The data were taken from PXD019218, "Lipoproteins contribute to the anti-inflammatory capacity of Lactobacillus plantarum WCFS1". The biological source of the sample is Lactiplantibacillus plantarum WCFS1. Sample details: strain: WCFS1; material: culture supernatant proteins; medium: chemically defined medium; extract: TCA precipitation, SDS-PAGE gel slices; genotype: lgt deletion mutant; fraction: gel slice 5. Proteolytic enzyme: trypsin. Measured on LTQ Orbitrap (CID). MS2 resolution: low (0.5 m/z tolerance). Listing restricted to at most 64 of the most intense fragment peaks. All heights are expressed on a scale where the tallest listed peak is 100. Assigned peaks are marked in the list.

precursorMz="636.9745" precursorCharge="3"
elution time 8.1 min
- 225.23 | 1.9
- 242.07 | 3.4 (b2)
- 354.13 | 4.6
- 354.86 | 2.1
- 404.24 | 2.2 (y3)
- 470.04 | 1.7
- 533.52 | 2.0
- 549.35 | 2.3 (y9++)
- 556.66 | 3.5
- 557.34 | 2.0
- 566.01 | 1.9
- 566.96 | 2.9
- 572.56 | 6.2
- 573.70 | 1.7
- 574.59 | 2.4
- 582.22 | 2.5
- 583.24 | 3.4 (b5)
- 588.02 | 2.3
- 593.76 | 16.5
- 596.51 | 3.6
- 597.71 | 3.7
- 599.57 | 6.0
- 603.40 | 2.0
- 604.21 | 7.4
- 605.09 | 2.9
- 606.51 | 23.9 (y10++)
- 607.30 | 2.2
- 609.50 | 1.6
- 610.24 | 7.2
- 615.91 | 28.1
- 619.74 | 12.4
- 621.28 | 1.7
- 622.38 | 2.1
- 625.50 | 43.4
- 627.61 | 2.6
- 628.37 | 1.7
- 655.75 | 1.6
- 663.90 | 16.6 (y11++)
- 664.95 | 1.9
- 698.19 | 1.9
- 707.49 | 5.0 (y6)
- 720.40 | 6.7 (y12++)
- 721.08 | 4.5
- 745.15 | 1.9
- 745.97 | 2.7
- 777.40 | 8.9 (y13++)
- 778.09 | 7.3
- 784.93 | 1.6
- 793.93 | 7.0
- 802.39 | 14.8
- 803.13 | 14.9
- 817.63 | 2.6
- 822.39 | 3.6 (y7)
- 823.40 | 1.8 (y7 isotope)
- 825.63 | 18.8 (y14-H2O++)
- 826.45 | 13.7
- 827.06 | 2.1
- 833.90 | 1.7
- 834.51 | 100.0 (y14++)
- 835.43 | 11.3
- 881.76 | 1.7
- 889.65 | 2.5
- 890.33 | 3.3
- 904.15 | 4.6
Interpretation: LQNNIDNM[Oxidation]KDSSEKTR
Match probability: 0.99
Formula: C75H129N25O31S; Monoisotopic mass: 1907.9007 Da; Precursor mass error: +0.5 ppm; Bond coverage: 9 of 15; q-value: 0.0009; Neutral mass: 1907.902 Da; Residues the ladder does not order: L1-Q2, M8-K9, S11-E13, K14-R16